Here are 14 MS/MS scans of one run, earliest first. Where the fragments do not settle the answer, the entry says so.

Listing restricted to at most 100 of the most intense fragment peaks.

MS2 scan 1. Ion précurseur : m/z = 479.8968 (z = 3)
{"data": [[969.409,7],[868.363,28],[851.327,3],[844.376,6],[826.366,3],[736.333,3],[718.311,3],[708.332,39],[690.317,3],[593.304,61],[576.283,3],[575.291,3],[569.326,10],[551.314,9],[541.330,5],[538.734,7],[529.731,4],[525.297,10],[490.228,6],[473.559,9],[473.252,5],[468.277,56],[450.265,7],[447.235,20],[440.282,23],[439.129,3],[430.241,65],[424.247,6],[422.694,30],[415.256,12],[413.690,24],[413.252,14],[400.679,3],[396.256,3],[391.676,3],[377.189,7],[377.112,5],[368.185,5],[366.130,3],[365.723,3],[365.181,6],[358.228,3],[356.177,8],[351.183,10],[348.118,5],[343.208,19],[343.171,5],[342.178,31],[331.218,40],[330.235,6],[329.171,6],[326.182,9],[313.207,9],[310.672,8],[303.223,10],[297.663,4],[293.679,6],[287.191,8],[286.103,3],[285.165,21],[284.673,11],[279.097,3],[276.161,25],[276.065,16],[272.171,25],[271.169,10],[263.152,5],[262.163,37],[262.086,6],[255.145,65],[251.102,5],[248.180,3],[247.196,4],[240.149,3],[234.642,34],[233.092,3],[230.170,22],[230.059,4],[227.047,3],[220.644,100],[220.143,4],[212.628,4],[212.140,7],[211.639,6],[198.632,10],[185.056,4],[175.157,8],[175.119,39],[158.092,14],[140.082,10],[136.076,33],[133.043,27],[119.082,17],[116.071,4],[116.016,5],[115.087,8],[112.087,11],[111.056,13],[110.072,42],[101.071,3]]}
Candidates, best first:
#1 [TMT6plex]-THTC[Carbamidomethyl]DYSAPR with an M+1 precursor, secure
Stretches of unproven order: none
Fragment matches:
  175.119 y1
  272.171 y2
  343.208 y3
  430.241 y4
  593.304 y5
  708.332 y6
  868.363 y7
  969.409 y8
  331.218 b1
  468.277 b2
  234.642 b2²⁺
  569.326 b3
  285.165 b3²⁺
  365.181 b4²⁺
  844.376 b5
  422.694 b5²⁺
  158.092 y1-NH3
  255.145 y2-NH3
  326.182 y3-NH3
  575.291 y5-H2O
  576.283 y5-NH3
  690.317 y6-H2O
  851.327 y7-NH3
  450.265 b2-H2O
  551.314 b3-H2O
  276.161 b3-H2O²⁺
  356.177 b4-H2O²⁺
  826.366 b5-H2O
  413.690 b5-H2O²⁺
  538.734 b7-H2O²⁺
  303.223 a1
  440.282 a2
  541.330 a3
  473.559 precursor-H2O³⁺
  233.092 int(YS-H2O)
  251.102 int(YS)
  262.086 int(TC[Carbamidomethyl])
  276.065 int(C[Carbamidomethyl]D)
  279.097 int(DY)
  348.118 int(DYS-H2O)
  366.130 int(DYS)
  377.112 int(TC[Carbamidomethyl]D)
  439.129 int(C[Carbamidomethyl]DY)
  110.072 Imm-H
  112.087 Imm-R-NH3
  133.043 Imm-C(cam)
  136.076 Imm-Y
  230.170 tag ion

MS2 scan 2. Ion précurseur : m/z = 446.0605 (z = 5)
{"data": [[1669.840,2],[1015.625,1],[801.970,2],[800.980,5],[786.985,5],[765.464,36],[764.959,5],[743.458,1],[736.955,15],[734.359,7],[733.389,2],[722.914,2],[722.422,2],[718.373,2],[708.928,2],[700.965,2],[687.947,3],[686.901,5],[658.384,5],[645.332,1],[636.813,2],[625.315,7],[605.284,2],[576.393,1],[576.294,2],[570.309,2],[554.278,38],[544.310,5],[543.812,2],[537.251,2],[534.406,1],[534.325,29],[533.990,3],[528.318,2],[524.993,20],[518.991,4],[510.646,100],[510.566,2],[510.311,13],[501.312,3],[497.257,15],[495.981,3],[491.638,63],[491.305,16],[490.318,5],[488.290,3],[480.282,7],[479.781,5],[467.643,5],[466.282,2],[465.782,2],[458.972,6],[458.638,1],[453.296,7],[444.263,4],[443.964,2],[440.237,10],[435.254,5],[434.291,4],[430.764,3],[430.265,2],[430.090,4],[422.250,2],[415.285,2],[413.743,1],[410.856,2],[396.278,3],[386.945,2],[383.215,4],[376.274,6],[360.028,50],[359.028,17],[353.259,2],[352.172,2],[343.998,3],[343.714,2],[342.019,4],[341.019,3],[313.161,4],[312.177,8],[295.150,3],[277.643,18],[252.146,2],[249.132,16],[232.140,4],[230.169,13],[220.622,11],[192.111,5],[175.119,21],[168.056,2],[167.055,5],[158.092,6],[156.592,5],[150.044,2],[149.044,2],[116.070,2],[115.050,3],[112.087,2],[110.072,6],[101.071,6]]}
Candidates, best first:
#1 [TMT6plex]-K[TMT6plex]K[TMT6plex]LEGGGDGAAGGGAHR with an M+1 precursor, secure
Stretches of unproven order: K1-L3
Fragment matches:
  175.119 y1
  312.177 y2
  156.592 y2²⁺
  383.215 y3
  192.111 y3²⁺
  440.237 y4
  220.622 y4²⁺
  497.257 y5
  249.132 y5²⁺
  554.278 y6
  277.643 y6²⁺
  625.315 y7
  313.161 y7²⁺
  353.259 b3³⁺
  396.278 b4³⁺
  415.285 b5³⁺
  434.291 b6³⁺
  453.296 b7³⁺
  736.955 b8²⁺
  491.638 b8³⁺
  765.464 b9²⁺
  510.646 b9³⁺
  800.980 b10²⁺
  534.325 b10³⁺
  158.092 y1-NH3
  295.150 y2-NH3
  537.251 y6-NH3
  115.050 int(GG)
  110.072 Imm-H
  112.087 Imm-R-NH3
  230.169 tag ion

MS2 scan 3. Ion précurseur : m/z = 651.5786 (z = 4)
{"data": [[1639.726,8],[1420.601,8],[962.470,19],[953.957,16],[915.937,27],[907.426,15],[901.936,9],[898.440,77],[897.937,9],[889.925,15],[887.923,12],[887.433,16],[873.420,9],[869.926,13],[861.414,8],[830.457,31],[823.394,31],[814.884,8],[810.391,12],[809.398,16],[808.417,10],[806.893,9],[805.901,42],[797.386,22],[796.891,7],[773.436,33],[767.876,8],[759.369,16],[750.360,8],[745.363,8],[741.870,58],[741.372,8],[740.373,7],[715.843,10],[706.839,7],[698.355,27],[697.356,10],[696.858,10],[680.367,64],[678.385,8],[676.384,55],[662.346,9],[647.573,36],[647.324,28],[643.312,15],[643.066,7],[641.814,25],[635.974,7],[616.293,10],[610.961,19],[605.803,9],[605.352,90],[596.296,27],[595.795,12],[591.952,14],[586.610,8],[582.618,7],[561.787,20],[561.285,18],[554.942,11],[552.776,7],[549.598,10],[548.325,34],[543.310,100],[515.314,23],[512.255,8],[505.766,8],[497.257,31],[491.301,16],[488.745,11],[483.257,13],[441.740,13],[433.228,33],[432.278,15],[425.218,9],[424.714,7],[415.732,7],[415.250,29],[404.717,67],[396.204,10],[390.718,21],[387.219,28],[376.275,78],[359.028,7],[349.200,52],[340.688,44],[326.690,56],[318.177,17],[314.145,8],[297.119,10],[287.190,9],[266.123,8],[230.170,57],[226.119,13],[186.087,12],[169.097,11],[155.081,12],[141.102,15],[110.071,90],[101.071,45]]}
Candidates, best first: no reliable match

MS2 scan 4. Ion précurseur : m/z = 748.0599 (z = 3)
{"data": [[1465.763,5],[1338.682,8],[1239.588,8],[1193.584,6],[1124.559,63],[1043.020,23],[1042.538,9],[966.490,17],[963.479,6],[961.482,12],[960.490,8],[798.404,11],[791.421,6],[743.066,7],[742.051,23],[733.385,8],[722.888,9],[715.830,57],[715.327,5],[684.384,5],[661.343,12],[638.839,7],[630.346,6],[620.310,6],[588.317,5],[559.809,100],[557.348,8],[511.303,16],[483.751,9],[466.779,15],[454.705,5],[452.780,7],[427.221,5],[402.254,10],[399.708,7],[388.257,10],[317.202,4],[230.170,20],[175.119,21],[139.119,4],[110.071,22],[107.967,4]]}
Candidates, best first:
#1 [TMT6plex]-SK[TMT6plex]EEAN[Deamidated]GTPAHQMNLR, secure
Error: +0.0 ppm
Stretches of unproven order: K2-E3, P9-A10, Q12-L15
Fragment matches:
  175.119 y1
  661.343 y5
  798.404 y6
  399.708 y6²⁺
  966.490 y8
  483.751 y8²⁺
  1124.559 y10
  1239.588 y11
  963.479 y15²⁺
  317.202 b1
  402.254 b3²⁺
  466.779 b4²⁺
  559.809 b6²⁺
  588.317 b7²⁺
  638.839 b8²⁺
  722.888 b10²⁺
  791.421 b11²⁺
  742.051 precursor-H2O³⁺
  110.071 Imm-H
  230.170 tag ion

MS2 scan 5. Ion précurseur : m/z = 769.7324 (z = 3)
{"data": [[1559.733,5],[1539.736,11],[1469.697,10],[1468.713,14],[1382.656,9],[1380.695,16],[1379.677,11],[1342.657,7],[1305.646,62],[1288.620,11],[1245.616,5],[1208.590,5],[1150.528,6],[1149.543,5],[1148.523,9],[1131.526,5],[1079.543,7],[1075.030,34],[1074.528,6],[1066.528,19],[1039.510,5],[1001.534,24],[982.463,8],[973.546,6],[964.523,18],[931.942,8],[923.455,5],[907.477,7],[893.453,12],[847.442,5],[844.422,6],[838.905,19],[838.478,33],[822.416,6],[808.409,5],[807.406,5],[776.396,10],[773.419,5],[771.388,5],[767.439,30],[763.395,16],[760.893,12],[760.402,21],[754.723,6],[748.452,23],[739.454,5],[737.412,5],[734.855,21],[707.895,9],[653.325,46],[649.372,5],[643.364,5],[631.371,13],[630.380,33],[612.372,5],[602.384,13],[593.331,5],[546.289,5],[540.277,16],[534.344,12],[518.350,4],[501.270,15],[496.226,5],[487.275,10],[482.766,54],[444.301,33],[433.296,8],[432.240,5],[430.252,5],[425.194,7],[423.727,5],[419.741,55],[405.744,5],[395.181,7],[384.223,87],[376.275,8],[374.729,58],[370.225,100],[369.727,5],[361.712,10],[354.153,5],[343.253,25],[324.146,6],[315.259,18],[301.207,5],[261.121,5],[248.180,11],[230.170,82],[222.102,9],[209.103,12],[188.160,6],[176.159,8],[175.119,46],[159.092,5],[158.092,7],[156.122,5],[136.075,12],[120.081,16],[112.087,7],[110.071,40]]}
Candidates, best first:
#1 [TMT6plex]-LTWHAYPEDTDSK[TMT6plex]ER with an M+1 precursor, secure
Stretches of unproven order: S12-E14
Fragment matches:
  175.119 y1
  748.452 y4
  374.729 y4²⁺
  432.240 y5²⁺
  964.523 y6
  482.766 y6²⁺
  1079.543 y7
  540.277 y7²⁺
  1208.590 y8
  1305.646 y9
  653.325 y9²⁺
  1468.713 y10
  734.855 y10²⁺
  1539.736 y11
  838.905 y12²⁺
  931.942 y13²⁺
  982.463 y14²⁺
  343.253 b1
  444.301 b2
  630.380 b3
  767.439 b4
  384.223 b4²⁺
  838.478 b5
  419.741 b5²⁺
  1001.534 b6
  501.270 b6²⁺
  1342.657 b9
  1066.528 b14²⁺
  158.092 y1-NH3
  423.727 y5-NH3²⁺
  1288.620 y9-NH3
  612.372 b3-H2O
  315.259 a1
  602.384 a3
  973.546 a6
  763.395 precursor-H2O³⁺
  209.103 int(HA)
  261.121 int(YP)
  324.146 int(WH)
  395.181 int(WHA)
  425.194 int(TWH)
  496.226 int(TWHA)
  110.071 Imm-H
  112.087 Imm-R-NH3
  136.075 Imm-Y
  159.092 Imm-W
  230.170 tag ion

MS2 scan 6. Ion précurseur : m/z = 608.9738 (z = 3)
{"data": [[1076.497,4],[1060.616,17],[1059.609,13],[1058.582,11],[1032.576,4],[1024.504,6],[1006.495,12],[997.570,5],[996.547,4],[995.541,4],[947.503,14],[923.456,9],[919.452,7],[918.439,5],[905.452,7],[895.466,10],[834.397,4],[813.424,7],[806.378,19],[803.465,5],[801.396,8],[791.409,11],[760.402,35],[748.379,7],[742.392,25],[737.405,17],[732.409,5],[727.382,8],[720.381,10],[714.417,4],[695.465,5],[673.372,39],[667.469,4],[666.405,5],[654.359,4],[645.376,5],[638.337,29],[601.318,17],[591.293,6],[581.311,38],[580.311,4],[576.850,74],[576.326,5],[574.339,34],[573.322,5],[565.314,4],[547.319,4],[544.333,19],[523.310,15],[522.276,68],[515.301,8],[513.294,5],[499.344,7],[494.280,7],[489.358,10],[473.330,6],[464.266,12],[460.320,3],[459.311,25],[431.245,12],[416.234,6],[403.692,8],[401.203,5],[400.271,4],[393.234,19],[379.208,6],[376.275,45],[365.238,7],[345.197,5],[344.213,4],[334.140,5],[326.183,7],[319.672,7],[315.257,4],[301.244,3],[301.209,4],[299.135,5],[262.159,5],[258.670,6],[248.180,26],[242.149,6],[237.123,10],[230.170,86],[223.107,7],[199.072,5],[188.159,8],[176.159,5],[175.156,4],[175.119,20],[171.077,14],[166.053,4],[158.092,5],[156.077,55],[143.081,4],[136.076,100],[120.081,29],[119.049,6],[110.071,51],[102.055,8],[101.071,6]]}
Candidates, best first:
#1 [TMT6plex]-NSLESYTYN[Deamidated]M[Oxidation]K[TMT6plex], probable
Error: -1.2 ppm
Stretches of unproven order: none
Fragment matches:
  376.275 y1
  523.310 y2
  262.159 y2²⁺
  638.337 y3
  319.672 y3²⁺
  801.396 y4
  401.203 y4²⁺
  344.213 b1
  431.245 b2
  544.333 b3
  673.372 b4
  760.402 b5
  923.456 b6
  1024.504 b7
  459.311 y2-CH4SO
  574.339 y3-CH4SO
  737.405 y4-CH4SO
  742.392 b5-H2O
  905.452 b6-H2O
  1006.495 b7-H2O
  645.376 a4
  732.409 a5
  895.466 a6
  102.055 Imm-E
  136.076 Imm-Y
  230.170 tag ion

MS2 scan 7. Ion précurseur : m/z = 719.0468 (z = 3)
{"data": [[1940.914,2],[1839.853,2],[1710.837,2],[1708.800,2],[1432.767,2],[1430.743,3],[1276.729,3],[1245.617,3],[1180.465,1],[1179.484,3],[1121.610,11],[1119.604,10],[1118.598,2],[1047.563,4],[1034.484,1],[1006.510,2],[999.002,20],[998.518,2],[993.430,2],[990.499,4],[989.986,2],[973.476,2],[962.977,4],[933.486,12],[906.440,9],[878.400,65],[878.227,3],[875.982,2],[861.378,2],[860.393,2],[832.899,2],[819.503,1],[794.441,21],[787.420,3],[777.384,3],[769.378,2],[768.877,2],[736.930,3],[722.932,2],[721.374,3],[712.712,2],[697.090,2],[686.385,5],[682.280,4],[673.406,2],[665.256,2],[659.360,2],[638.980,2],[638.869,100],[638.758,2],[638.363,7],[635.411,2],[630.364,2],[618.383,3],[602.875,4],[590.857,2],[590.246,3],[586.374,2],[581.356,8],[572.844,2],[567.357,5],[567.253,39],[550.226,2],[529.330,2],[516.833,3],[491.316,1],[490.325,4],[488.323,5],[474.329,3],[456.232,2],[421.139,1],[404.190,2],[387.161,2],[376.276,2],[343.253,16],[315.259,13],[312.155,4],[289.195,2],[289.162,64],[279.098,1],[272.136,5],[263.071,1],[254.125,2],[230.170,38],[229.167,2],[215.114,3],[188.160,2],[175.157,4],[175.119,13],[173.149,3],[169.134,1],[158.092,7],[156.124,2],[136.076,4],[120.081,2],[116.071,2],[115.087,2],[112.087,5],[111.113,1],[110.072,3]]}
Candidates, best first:
#1 [TMT6plex]-IFQK[TMT6plex]GEDPVDYDGGR with an M+1 precursor, secure
Stretches of unproven order: P8-V9
Fragment matches:
  175.119 y1
  289.162 y3
  404.190 y4
  567.253 y5
  682.280 y6
  878.400 y8
  993.430 y9
  1179.484 y11
  590.246 y11²⁺
  768.877 y12²⁺
  832.899 y13²⁺
  906.440 y14²⁺
  343.253 b1
  490.325 b2
  618.383 b3
  488.323 b4²⁺
  516.833 b5²⁺
  581.356 b6²⁺
  1276.729 b7
  638.869 b7²⁺
  736.930 b9²⁺
  794.441 b10²⁺
  875.982 b11²⁺
  933.486 b12²⁺
  990.499 b14²⁺
  158.092 y1-NH3
  215.114 y2-NH3
  272.136 y3-NH3
  387.161 y4-NH3
  550.226 y5-NH3
  665.256 y6-NH3
  860.393 y8-H2O
  861.378 y8-NH3
  572.844 b6-NH3²⁺
  315.259 a1
  712.712 precursor-H2O³⁺
  279.098 int(DY)
  312.155 int(DPV)
  659.360 int(K[TMT6plex]GED)
  112.087 Imm-R-NH3
  120.081 Imm-F
  136.076 Imm-Y
  230.170 tag ion
  769.378 y12²⁺ 13C

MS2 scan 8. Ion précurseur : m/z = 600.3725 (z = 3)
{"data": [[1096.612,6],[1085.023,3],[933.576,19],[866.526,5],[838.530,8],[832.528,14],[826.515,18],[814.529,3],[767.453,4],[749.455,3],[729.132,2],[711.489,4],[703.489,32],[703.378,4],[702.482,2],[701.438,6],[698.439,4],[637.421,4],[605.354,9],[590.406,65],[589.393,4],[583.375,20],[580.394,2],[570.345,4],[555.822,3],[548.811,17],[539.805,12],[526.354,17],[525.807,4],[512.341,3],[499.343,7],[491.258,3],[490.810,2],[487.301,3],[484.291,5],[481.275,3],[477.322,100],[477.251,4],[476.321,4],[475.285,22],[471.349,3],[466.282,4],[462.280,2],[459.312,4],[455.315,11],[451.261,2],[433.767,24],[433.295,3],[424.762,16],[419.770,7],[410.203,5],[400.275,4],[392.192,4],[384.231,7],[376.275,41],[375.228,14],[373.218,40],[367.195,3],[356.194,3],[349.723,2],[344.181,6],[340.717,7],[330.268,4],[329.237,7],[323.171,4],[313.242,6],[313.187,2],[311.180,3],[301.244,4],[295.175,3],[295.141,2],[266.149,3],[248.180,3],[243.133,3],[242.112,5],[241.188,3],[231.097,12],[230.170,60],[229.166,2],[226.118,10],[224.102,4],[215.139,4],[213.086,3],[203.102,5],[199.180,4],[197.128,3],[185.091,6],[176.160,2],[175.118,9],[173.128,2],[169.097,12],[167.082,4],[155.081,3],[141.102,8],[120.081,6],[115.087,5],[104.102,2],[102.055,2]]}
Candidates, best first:
#1 K[TMT6plex]PAGPSVTELITK[TMT6plex], probable
Error: -0.7 ppm
Stretches of unproven order: K1-P2
Fragment matches:
  376.275 y1
  477.322 y2
  590.406 y3
  703.489 y4
  832.528 y5
  933.576 y6
  455.315 b2
  526.354 b3
  583.375 b4
  340.717 b5²⁺
  767.453 b6
  384.231 b6²⁺
  866.526 b7
  433.767 b7²⁺
  484.291 b8²⁺
  1096.612 b9
  548.811 b9²⁺
  605.354 b10²⁺
  459.312 y2-H2O
  749.455 b6-H2O
  375.228 b6-H2O²⁺
  424.762 b7-H2O²⁺
  475.285 b8-H2O²⁺
  539.805 b9-H2O²⁺
  330.268 a1
  838.530 a7
  141.102 int(PA-CO)
  155.081 int(GP)
  167.082 int(PS-H2O)
  169.097 int(PA)
  185.091 int(PS)
  197.128 int(IT-H2O)
  203.102 int(TE-CO)
  213.086 int(TE-H2O)
  215.139 int(IT)
  224.102 int(GPS-H2O)
  226.118 int(PAG)
  231.097 int(TE)
  242.112 int(GPS)
  243.133 int(EL)
  323.171 int(PAGP)
  344.181 int(TEL)
  410.203 int(PAGPS)
  102.055 Imm-E
  230.170 tag ion

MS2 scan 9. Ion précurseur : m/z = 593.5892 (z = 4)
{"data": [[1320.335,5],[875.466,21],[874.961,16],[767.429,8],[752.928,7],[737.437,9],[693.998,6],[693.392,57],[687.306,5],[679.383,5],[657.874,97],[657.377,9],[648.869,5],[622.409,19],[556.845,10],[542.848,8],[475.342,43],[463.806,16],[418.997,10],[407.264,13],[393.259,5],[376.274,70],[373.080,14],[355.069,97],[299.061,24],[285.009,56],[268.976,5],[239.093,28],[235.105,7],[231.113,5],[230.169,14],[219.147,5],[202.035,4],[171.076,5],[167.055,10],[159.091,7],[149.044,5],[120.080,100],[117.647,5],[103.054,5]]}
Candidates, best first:
#1 [TMT6plex]-K[TMT6plex]PELWSDAFTDFVK[TMT6plex] with an M+1 precursor, secure
Stretches of unproven order: K1-E3, S6-D7, F9-T10
Fragment matches:
  376.274 y1
  475.342 y2
  622.409 y3
  737.437 y4
  407.264 b3²⁺
  463.806 b4²⁺
  556.845 b5²⁺
  657.874 b7²⁺
  693.392 b8²⁺
  874.961 b11²⁺
  648.869 b7-H2O²⁺
  120.080 Imm-F
  159.091 Imm-W
  230.169 tag ion
  875.466 b11²⁺ 13C

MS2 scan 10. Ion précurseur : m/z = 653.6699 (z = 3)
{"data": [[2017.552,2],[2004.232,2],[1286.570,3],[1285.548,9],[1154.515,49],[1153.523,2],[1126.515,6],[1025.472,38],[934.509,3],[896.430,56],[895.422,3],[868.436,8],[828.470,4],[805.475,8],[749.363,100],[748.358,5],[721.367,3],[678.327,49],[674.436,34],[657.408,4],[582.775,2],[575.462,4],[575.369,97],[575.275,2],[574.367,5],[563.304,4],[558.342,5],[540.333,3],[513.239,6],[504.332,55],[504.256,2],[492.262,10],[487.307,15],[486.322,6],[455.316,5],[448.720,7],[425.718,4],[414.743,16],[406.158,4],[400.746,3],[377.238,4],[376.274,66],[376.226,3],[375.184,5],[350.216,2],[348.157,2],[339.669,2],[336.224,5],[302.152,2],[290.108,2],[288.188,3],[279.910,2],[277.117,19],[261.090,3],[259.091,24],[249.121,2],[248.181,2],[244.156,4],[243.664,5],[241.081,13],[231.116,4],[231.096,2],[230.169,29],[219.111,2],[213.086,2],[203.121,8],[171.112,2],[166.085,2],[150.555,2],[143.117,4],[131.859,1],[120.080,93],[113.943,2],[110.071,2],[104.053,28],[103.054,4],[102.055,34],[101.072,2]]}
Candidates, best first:
#1 [TMT6plex]-FN[Deamidated]ADAFEEMVAQK[TMT6plex], secure
Error: +0.9 ppm
Stretches of unproven order: none
Fragment matches:
  376.274 y1
  504.332 y2
  575.369 y3
  288.188 y3²⁺
  674.436 y4
  805.475 y5
  377.238 b1
  492.262 b2
  563.304 b3
  678.327 b4
  749.363 b5
  896.430 b6
  1025.472 b7
  1154.515 b8
  1285.548 b9
  486.322 y2-H2O
  487.307 y2-NH3
  244.156 y2-NH3²⁺
  558.342 y3-NH3
  657.408 y4-NH3
  721.367 a5
  868.436 a6
  1126.515 a8
  143.117 int(VA-CO)
  171.112 int(VA)
  203.121 int(MV-CO)
  219.111 int(AF)
  231.096 int(EE-CO)
  231.116 int(MV)
  241.081 int(EE-H2O)
  249.121 int(FE-CO)
  259.091 int(EE)
  261.090 int(EM)
  277.117 int(FE)
  302.152 int(MVA)
  348.157 int(AFE)
  406.158 int(FEE)
  101.072 Imm-Q
  102.055 Imm-E
  104.053 Imm-M
  120.080 Imm-F
  230.169 tag ion

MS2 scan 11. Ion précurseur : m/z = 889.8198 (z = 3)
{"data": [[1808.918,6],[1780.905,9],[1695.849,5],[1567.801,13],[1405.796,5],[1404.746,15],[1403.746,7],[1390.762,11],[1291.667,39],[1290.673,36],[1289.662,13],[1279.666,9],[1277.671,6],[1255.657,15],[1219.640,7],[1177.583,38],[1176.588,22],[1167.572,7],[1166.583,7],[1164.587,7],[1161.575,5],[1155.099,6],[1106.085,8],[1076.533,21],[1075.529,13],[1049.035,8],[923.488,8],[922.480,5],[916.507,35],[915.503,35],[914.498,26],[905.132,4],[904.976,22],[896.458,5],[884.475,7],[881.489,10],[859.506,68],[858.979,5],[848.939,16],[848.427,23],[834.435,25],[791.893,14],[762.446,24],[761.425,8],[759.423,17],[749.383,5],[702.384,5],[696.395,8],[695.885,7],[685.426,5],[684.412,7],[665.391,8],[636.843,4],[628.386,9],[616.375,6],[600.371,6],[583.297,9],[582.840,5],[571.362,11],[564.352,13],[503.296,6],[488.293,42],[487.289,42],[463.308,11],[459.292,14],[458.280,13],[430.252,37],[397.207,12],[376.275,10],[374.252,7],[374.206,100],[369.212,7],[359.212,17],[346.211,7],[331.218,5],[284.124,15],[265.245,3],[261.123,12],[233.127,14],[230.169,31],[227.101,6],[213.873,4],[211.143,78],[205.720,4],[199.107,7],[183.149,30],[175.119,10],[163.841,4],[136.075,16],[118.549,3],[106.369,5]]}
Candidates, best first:
#1 [TMT6plex]-EVIGMYNQLPEGLIPPTTSK[TMT6plex] with a sodium ion in place of a proton (+21.982 Da); the site is not settled, probable
Fragment matches:
  376.275 y1
  463.308 y2
  564.352 y3
  665.391 y4
  762.446 y5
  859.506 y6
  430.252 y6²⁺
  1390.762 y11
  695.885 y11²⁺
  1049.035 y17²⁺
  1155.099 y19²⁺
  359.212 b1
  458.280 b2
  571.362 b3
  628.386 b4
  759.423 b5
  922.480 b6
  1164.587 b8
  1277.671 b9
  1695.849 b13
  1808.918 b14
  331.218 a1
  397.207 int(PPTT)
  136.075 Imm-Y
  230.169 tag ion

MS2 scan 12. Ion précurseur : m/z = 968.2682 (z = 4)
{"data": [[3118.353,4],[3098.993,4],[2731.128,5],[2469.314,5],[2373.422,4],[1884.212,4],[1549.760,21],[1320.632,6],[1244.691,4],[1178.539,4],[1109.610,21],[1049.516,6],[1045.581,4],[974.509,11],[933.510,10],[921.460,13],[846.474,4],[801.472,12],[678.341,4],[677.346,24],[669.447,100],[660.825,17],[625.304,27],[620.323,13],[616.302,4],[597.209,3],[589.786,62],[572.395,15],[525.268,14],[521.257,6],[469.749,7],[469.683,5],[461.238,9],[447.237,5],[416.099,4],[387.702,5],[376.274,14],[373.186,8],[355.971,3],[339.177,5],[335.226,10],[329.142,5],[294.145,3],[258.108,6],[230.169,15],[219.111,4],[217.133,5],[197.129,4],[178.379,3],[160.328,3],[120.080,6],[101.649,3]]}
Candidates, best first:
#1 [TMT6plex]-GSM[Oxidation]VGPFQEAAFALPVSSMDK[TMT6plex]PVYTDPPVK[TMT6plex] with an M+1 precursor, probable
Stretches of unproven order: G1-M3, P6-F7, F12-L14, P15-D20, P22-D26, P28-V29
Fragment matches:
  376.274 y1
  572.395 y3
  669.447 y4
  335.226 y4²⁺
  1244.691 y9
  801.472 y10²⁺
  1109.610 y16²⁺
  521.257 b3
  620.323 b4
  677.346 b5
  921.460 b7
  1049.516 b8
  1178.539 b9
  1320.632 b11
  197.129 int(PV)
  219.111 int(AF)
  258.108 int(QE)
  329.142 int(QEA)
  373.186 int(PFQ)
  461.238 int(PVYT)
  120.080 Imm-F
  230.169 tag ion

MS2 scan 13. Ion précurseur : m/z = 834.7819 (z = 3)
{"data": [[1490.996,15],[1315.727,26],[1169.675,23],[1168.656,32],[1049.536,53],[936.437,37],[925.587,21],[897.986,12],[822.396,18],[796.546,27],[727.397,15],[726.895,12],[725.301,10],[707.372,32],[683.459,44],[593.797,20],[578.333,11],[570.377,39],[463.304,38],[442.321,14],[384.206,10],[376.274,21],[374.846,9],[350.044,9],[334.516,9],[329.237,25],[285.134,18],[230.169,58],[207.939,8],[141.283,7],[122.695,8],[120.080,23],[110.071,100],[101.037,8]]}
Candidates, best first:
#1 [TMT6plex]-VLQILEQDFHLNDEDSK[TMT6plex] with an M+1 precursor, secure
Stretches of unproven order: Q7-D8
Fragment matches:
  376.274 y1
  463.304 y2
  578.333 y3
  707.372 y4
  822.396 y5
  936.437 y6
  1049.536 y7
  593.797 y8²⁺
  329.237 b1
  442.321 b2
  570.377 b3
  683.459 b4
  796.546 b5
  925.587 b6
  1168.656 b8
  1315.727 b9
  726.895 b10²⁺
  897.986 b13²⁺
  285.134 int(FH)
  110.071 Imm-H
  120.080 Imm-F
  230.169 tag ion
  727.397 b10²⁺ 13C

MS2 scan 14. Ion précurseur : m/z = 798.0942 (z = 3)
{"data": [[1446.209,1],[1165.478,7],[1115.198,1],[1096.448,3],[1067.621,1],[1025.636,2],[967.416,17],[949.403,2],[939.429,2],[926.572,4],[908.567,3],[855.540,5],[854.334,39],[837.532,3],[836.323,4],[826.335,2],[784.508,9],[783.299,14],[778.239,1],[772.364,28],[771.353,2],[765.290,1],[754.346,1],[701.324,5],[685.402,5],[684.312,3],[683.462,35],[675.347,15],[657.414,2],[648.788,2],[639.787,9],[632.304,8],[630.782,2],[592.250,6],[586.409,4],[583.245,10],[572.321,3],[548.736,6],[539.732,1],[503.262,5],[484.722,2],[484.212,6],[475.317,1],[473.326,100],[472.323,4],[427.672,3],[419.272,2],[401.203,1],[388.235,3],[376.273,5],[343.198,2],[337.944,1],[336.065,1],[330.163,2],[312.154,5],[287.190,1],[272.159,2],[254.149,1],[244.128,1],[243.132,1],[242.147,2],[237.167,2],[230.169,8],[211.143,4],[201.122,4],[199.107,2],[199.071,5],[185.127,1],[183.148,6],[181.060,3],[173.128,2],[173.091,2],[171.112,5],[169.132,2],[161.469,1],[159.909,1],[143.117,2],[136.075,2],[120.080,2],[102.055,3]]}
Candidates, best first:
#1 [TMT6plex]-GTDEC[Trioxidation]AIESIAVAATPIPK[TMT6plex], probable
Error: -0.0 ppm
Stretches of unproven order: S9-A11
Fragment matches:
  376.273 y1
  473.326 y2
  237.167 y2²⁺
  586.409 y3
  683.462 y4
  784.508 y5
  855.540 y6
  926.572 y7
  1025.636 y8
  287.190 b1
  388.235 b2
  503.262 b3
  632.304 b4
  783.299 b5
  854.334 b6
  967.416 b7
  1096.448 b8
  837.532 y6-H2O
  419.272 y6-H2O²⁺
  908.567 y7-H2O
  765.290 b5-H2O
  836.323 b6-H2O
  949.403 b7-H2O
  1165.478 b9-H2O
  826.335 a6
  939.429 a7
  143.117 int(AV-CO)
  171.112 int(AV)
  173.091 int(AT)
  173.128 int(SI-CO)
  183.148 int(PI-CO)
  185.127 int(AI)
  199.107 int(TP)
  201.122 int(SI)
  211.143 int(PI)
  242.147 int(AVA)
  243.132 int(IE)
  244.128 int(AAT)
  254.149 int(SIA-H2O)
  272.159 int(SIA)
  312.154 int(IES-H2O)
  330.163 int(IES)
  343.198 int(VAAT)
  401.203 int(AIES)
  102.055 Imm-E
  230.169 tag ion

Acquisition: Taxon: Gallus gallus. Recorded for this sample: strain: specific-pathogen-free chicken; material: bursa of Fabricius; fraction: 8. Digestion enzyme: trypsin. Acquired on Q Exactive Plus with HCD.